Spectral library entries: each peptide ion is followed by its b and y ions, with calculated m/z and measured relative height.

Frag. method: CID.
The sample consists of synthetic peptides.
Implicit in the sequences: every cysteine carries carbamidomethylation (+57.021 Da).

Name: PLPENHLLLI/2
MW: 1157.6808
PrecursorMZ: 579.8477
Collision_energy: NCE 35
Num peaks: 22
211.144 20 b2
245.186 14 y2
308.197 1 b3
344.674 3 b6(2+)
358.270 4 y3
361.732 2 y6(2+)
401.216 5 b7(2+)
426.253 4 y7(2+)
437.239 3 b4
457.758 44 b8(2+)
471.354 11 y4
474.779 35 y8(2+)
514.300 100 b9(2+)
531.321 12 y9(2+)
551.282 32 b5
688.341 2 b6
722.456 4 y6
801.425 6 b7
851.499 2 y7
914.509 34 b8
948.551 55 y8
1027.594 6 b9

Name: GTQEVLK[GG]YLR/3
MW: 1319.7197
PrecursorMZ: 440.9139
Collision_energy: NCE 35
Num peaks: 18
159.076 11 b2
175.119 7 y1
226.137 2 y3(2+)
287.135 1 b3
288.203 13 y2
347.206 100 y4(2+)
403.748 56 y5(2+)
416.178 14 b4
451.266 60 y3
453.282 17 y6(2+)
515.246 14 b5
517.269 21 b8(2+)
573.811 28 b9(2+)
581.833 75 y8(2+)
628.330 17 b6
632.356 1 y9(2+)
693.404 6 y4
806.488 1 y5

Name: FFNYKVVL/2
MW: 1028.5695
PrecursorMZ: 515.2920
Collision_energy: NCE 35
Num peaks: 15
231.170 23 y2
295.144 35 b2
330.239 1 y3
400.211 11 b6(2+)
409.187 9 b3
441.758 10 y7(2+)
449.745 52 b7(2+)
458.334 14 y4
572.250 8 b4
621.397 21 y5
700.345 6 b5
735.440 100 y6
799.414 45 b6
882.508 6 y7
898.482 82 b7

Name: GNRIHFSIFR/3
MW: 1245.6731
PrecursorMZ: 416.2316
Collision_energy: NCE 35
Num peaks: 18
175.119 5 y1
261.655 2 y4(2+)
289.662 70 b5(2+)
322.187 13 y2
328.173 6 b3
335.190 21 y5(2+)
363.196 68 b6(2+)
403.719 14 y6(2+)
406.712 34 b7(2+)
435.271 39 y3
441.257 8 b4
460.261 2 y7(2+)
463.254 5 b8(2+)
522.303 100 y4
536.788 4 b9(2+)
538.312 4 y8(2+)
578.316 50 b5
669.372 59 y5